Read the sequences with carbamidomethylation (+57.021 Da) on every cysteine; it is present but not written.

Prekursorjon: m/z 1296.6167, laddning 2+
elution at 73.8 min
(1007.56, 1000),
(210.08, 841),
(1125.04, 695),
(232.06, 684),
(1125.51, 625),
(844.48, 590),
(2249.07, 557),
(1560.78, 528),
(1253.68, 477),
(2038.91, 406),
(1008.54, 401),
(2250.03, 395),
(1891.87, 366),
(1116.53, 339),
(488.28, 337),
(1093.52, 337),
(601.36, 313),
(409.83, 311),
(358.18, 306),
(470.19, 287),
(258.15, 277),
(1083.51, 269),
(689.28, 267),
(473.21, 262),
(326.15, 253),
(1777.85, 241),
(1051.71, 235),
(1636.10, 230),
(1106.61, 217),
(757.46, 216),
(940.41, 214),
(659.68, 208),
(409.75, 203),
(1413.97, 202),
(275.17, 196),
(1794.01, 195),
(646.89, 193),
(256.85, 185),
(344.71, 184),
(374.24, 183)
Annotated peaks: 258.15 y(2)-NH3, 275.17 y(2), 326.15 b(3)-H2O, 374.24 y(3), 488.28 y(4), 601.36 y(5), 689.28 int PIM[Oxidation]DTD, 757.46 y(6), 844.48 y(7), 1007.56 y(8), 1106.61 y(9), 1116.53 y(19)-NH3²⁺, 1125.04 y(19)²⁺, 1253.68 y(10), 1560.78 y(13), 1891.87 y(16), 2038.91 y(17), 2249.07 y(19)
Leading candidate: NTQPIM[Oxidation]DTDGSYFVYSK[Formyl]LNVQK - 0.85
Molecular formula: C114H174N28O39S
Monoisotopic mass: 2591.2214 Da
Matched intensity: 51%
Measured neutral mass: 2591.219 Da
Residues whose order the peaks leave open: N1-Q3, P4-I5, D7-D9, G10-Y12, Q21-K22

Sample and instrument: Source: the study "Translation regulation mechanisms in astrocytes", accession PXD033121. The sample comes from Mus musculus. The peptides result from digestion with trypsin. Fragmentation was carried out by HCD, with Q Exactive HF as the instrument.